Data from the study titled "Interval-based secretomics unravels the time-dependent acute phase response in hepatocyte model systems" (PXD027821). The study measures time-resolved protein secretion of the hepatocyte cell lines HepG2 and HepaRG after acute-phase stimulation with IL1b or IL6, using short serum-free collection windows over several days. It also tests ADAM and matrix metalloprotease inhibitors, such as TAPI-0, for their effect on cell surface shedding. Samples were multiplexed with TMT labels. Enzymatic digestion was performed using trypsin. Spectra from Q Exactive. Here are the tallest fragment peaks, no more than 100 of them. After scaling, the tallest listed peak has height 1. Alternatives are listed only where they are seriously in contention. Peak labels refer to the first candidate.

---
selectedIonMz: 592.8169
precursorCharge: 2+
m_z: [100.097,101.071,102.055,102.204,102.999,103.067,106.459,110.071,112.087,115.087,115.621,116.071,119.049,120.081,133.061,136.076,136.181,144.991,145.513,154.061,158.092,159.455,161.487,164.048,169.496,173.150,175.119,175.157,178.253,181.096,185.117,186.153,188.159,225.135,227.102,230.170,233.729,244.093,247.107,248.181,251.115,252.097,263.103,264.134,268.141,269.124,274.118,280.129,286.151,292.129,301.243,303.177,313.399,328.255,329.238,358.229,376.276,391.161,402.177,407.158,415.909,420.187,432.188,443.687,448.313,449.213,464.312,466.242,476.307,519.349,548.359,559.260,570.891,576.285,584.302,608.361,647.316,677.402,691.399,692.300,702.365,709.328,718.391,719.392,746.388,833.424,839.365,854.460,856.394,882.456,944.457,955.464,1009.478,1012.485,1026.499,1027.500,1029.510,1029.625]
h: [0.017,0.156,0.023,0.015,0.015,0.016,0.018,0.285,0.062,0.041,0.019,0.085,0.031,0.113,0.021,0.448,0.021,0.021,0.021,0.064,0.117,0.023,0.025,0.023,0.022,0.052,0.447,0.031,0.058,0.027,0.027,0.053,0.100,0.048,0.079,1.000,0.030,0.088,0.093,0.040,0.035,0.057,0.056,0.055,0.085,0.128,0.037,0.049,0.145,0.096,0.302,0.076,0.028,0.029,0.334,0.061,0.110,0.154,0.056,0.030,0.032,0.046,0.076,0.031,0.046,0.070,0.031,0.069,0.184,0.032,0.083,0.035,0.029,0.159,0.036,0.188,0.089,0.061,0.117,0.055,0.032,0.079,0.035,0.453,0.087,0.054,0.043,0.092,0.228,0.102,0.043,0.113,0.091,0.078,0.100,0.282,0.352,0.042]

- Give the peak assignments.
  Q immonium (101.071), R-NH3 immonium (112.087), F immonium (120.081), Y immonium (136.076), y1-NH3 (158.092), y1 (175.119), intact tag (230.170), y2-NH3 (286.151), a1 (301.243), y2 (303.177), b1 (329.238), int FDQ (391.161), int DQY (407.158), y6-NH3^2+ (420.187), a2 (448.313), y3-NH3 (449.213), y3 (466.242), b2 (476.307), y4-H2O (576.285), precursor-NH3^2+ (584.302), a4 (691.399), y5-NH3 (692.300), b4-NH3 (702.365), y5 (709.328), b4 (719.392), y6-NH3 (839.365), a5 (854.460), y6 (856.394), b5 (882.456)

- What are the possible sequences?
  [TMT6plex]-VFDQYQR (0.90)

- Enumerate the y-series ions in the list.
  y1, y2, y3, y5 and y6.

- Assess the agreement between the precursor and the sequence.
  m/z (calc) = 592.8167; error = +0.3 ppm.

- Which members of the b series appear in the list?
  b1, b2, b4 and b5.

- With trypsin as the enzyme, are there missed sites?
  No missed sites.